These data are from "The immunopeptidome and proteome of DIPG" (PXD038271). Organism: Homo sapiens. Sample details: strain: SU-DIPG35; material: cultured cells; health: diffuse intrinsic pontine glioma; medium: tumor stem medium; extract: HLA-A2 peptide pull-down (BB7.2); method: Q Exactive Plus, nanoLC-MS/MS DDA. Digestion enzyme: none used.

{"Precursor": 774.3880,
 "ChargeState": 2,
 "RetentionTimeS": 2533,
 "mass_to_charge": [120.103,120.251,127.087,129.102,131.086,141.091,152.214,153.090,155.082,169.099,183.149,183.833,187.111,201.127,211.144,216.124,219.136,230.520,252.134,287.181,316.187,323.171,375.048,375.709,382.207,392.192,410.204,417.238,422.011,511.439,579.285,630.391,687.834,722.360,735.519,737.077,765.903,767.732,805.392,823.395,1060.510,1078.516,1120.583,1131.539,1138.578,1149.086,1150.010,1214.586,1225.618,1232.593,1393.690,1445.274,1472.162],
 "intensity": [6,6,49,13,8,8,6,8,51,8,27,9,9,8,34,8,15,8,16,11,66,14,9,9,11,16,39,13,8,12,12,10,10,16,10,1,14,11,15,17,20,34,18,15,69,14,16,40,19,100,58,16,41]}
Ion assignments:
b13 1232.593
y11 1138.578
y3 316.187
y14 1393.690
b2 155.082
a2 127.087
b13-H2O 1214.586
b5 410.204
int(PL) 211.144
int(PL-CO) 183.149
b11 1060.510
y12 1225.618
y8-H2O 823.395
b3 252.134
b5-H2O 392.192
b12 1131.539
y2 219.136
b4 323.171
y4 417.238
a5 382.207
y2-H2O 201.127
int(PA) 169.099
Peptide: GPPASPSLSHEATPLS
ID confidence: 99%
Molecular formula: C67H106N18O24 | Calculated mass: 1546.7627 Da | Precursor error: -0.8 ppm | Bonds covered: 8 of 15 | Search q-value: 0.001